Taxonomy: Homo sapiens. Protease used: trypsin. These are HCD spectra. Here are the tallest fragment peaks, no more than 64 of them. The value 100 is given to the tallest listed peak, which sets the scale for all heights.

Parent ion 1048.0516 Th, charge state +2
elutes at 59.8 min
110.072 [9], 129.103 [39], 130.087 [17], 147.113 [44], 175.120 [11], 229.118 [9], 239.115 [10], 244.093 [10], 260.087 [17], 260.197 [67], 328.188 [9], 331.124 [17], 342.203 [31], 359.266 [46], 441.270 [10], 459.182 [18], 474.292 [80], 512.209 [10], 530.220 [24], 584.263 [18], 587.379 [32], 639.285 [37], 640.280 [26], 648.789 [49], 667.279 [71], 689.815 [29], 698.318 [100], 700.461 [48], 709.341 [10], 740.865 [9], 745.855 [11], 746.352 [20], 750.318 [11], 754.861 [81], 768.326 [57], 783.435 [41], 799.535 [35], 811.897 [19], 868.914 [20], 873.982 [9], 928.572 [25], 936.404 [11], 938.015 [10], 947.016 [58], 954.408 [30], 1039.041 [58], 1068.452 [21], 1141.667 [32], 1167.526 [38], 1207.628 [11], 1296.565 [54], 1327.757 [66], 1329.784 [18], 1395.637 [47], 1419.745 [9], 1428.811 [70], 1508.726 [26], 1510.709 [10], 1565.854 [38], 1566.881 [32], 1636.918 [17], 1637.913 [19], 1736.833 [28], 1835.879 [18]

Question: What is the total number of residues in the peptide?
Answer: Its length is 19 residues.

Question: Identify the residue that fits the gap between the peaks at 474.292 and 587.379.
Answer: Measured gap 113.087 versus residue mass 113.084: a match to leucine or isoleucine (L/I).

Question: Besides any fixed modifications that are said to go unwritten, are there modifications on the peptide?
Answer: No modification to report.

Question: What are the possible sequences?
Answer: SDGAQAHTWNVEVLIDVLK - confident

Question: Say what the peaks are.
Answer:
ion	m/z
y1	147.113
y2	260.197
y3	359.266
y4	474.292
y5	587.379
y6	700.461
y7	799.535
y8	928.572
y10	1141.667
y11	1327.757
y12	1428.811
y13	1565.854
y13 2+	783.435
y14	1636.918
y17 2+	947.016
b3	260.087
b4	331.124
b5	459.182
b6	530.220
b7	667.279
b8	768.326
b9	954.408
b10	1068.452
b11	1167.526
b11 2+	584.263
b12	1296.565
b12 2+	648.789
b13	1395.637
b13 2+	698.318
b14	1508.726
b14 2+	754.861
b16	1736.833
b16 2+	868.914
b17	1835.879
y1-H2O	129.103
y1-NH3	130.087
y15-H2O 2+	873.982
y17-H2O 2+	938.015
b6-H2O	512.209
b8-H2O	750.318
b9-H2O	936.404
b12-NH3 2+	640.280
b13-NH3 2+	689.815
b14-H2O 2+	745.855
b14-NH3 2+	746.352
a7	639.285
precursor-H2O 2+	1039.041
internal VE	229.118
internal HT	239.115
internal DGA	244.093
internal VEV	328.188
internal EVL	342.203
internal VEVL	441.270
immonium H	110.072
y14 M+1	1637.913

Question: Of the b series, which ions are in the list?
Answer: b3, b4, b5, b6, b7, b8, b9, b10, b11, b12, b13, b14, b16 and b17.

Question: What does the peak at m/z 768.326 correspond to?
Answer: At m/z 768.326: b8, corresponding to the first 8 residues (SDGAQAHT), charge 1+.

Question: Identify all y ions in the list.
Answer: y1, y2, y3, y4, y5, y6, y7, y8, y10, y11, y12, y13, y14 and y17.